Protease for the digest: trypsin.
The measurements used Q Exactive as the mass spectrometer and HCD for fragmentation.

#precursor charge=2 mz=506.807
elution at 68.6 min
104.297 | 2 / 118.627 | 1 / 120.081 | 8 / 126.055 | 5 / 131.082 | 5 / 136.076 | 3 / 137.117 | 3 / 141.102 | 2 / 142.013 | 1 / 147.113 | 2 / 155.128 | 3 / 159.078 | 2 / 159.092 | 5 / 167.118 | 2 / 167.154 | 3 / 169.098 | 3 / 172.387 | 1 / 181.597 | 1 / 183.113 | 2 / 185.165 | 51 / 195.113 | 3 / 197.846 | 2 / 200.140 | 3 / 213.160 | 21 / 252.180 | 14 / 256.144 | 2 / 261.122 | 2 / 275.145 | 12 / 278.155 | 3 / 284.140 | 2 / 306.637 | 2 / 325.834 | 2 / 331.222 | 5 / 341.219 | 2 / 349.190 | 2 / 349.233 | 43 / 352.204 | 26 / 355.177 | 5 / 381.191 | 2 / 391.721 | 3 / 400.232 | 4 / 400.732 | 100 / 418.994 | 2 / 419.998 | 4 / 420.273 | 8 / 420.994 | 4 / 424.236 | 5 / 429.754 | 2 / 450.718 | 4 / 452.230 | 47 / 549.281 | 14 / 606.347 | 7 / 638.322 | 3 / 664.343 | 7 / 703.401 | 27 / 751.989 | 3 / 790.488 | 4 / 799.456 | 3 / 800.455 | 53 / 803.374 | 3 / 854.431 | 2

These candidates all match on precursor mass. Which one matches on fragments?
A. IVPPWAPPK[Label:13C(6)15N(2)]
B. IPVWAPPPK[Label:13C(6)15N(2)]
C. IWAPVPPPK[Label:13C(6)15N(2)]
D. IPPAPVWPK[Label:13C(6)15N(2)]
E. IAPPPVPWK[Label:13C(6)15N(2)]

Result: A, IVPPWAPPK[Label:13C(6)15N(2)]. Matches (b and y ions) = 10 for A, 5 for B, 3 for C, 2 for D and 1 for E.

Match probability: 99%
Fragment assignments: 137.12 y1-H2O, 141.10 int. AP-CO, 155.13 y1, 159.09 imm W, 167.12 int. PP-CO, 169.10 int. AP, 185.17 a2, 195.11 int. PP, 213.16 b2, 252.18 y2, 256.14 int. PW-CO, 284.14 int. PW, 331.22 y3-H2O, 349.23 y3, 352.20 y6²⁺, 355.18 int. PWA, 381.19 int. PPW, 400.73 y7²⁺, 420.27 y4, 452.23 int. PPWA, 549.28 int. PPWAP, 606.35 y5, 703.40 y6, 800.46 y7